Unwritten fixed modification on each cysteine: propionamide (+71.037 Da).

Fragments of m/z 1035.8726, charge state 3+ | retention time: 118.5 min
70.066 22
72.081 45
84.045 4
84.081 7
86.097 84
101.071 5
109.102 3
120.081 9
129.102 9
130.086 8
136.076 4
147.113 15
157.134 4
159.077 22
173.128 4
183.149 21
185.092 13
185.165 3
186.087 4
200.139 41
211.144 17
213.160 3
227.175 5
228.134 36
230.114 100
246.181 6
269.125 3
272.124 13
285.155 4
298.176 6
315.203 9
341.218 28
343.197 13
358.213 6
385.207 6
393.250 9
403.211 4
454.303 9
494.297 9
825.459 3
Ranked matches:
- NIILEEGK[Carbamyl]EILVGDVGQTVDDPYATFVK (outside chance, 35%)
Marked peaks: y1 at 147.113 | y2 at 246.181 | y3 at 393.250 | y4 at 494.297 | y7 at 825.459 | b2 at 228.134 | b3 at 341.218 | b4 at 454.303 | y1-H2O at 129.102 | y1-NH3 at 130.086 | a2 at 200.139 | int(LV-CO) at 185.165 | int(GQ) at 186.087 | int(LV) at 213.160 | int(II) at 227.175 | int(QT) at 230.114 | int(VGD) at 272.124 | int(VGQ) at 285.155 | int(LVGD) at 385.207 | immonium P at 70.066 | immonium V at 72.081 | immonium E-H2O at 84.045 | immonium K-NH3 at 84.081 | immonium L/I at 86.097 | immonium Q at 101.071 | immonium F at 120.081 | immonium Y at 136.076

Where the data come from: Species sampled: Homo sapiens. Enzymatic digestion was performed using trypsin. Instrument used: Q Exactive.